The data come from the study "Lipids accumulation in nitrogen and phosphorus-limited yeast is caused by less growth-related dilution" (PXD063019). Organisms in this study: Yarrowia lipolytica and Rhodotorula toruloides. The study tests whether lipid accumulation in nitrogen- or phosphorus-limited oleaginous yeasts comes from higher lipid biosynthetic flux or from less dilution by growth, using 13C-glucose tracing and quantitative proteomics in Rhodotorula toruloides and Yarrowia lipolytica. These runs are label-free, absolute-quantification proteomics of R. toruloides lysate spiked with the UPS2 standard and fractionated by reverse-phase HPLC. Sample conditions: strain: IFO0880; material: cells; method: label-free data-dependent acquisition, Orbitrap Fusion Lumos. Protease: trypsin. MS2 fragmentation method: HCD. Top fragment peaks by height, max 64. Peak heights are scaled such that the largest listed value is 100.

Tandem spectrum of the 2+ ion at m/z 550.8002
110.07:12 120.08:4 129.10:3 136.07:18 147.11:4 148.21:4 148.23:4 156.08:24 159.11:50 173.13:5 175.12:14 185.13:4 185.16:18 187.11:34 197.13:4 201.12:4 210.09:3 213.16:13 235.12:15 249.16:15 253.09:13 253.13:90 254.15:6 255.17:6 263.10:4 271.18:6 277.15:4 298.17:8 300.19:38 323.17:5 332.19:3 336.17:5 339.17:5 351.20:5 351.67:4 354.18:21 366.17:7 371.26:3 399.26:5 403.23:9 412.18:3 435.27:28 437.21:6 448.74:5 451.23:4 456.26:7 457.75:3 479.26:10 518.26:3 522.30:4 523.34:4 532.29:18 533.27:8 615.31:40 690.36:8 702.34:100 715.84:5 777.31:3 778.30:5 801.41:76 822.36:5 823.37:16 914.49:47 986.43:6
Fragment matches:
y1	147.11
y4	332.19
y5	403.23
y7	615.31
y8	702.34
y8^2+	351.67
y9	801.41
y10	914.49
y10^2+	457.75
b2	187.11
b3	300.19
b4	399.26
y1-18	129.10
y2-17	201.12
y10-18^2+	448.74
a2	159.11
a4	371.26
internal-VI-28	185.16
internal-VI	213.16
Proposed peptide: SVIVSPDAGGAK
Probability: 0.99
Competing matches: none found
Elemental formula: C47H81N13O17 | Theoretical neutral mass: 1099.5873 Da | Intensity explained: 51% | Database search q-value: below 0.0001 | Cleavage: one end was not made by the enzyme | Order taken from the database: S1-V2, P6-D7, G9-A11